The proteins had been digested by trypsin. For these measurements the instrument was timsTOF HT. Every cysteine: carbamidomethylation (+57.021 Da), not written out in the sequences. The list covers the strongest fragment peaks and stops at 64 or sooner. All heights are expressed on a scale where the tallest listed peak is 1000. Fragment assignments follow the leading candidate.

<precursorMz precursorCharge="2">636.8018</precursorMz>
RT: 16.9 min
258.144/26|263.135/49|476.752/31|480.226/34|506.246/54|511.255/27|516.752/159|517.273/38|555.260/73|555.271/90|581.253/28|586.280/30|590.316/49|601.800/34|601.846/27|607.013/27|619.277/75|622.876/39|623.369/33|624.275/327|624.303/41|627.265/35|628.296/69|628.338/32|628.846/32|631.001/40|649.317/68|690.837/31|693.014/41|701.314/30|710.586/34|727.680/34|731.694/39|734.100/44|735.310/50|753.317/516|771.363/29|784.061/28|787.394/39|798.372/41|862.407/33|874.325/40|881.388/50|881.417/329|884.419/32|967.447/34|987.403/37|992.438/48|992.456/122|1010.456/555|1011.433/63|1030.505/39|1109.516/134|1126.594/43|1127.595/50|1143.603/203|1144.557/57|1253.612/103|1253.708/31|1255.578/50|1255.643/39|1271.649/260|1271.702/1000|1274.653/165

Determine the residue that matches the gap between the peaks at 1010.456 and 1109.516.
The observed gap, 99.060, agrees with the residue mass of valine (V), 99.068.

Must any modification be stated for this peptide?
No.

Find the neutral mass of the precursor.
1271.589 Da; that is (m/z − 1.00728) times 2.

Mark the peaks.
y4	480.226
y6 +GS	624.275
y7 +E	753.317
y8 +K	881.417
y9 +E	1010.456
y10 +V	1109.516
y10(2+)	555.271
b2 +YV	263.135
b5 +EKE	649.317
b9	967.447
y7-18	735.310
y9-18	992.438
b8-18	862.407
prec-17(2+)	628.296

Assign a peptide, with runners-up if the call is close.
YVEKEGSSSMR (high)

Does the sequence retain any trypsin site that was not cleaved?
1 found, after K4.